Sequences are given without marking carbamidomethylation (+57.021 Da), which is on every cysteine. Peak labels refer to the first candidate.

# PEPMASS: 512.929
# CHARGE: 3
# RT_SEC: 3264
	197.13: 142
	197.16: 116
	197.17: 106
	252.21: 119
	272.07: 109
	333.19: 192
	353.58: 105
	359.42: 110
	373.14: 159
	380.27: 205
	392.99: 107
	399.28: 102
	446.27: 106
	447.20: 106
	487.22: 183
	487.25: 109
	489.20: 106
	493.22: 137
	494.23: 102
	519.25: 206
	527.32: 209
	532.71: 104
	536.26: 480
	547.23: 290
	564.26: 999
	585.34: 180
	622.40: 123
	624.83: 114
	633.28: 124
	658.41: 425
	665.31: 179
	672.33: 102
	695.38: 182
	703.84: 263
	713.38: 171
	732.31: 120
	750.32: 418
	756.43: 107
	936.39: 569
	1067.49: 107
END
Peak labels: 333.19 = b3, 373.14 = internal-EGEG, 487.25 = y9++, 493.22 = b4, 536.26 = a5, 547.23 = b5-NH3, 564.26 = b5, 658.41 = y6, 732.31 = b7-H2O, 750.32 = b7, 936.39 = b9
Candidate peptides: {"KGFCAEGEGLKVEI": "90%"}
Calculated mass: 1535.7654 Da | Share of listed intensity explained: 49% | Cleavages seen: 6 of 13 | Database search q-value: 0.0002 | Protein match: Apolipoprotein M (LOC116050960, A0A8D0ASB1) | Position in protein: 287-300 | Measured neutral mass: 1535.765 Da | Order not shown by the fragments: K1-F3, E6-G7, L10-I14

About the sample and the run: Protein cleavage by trypsin. Data were collected on timsTOF Pro.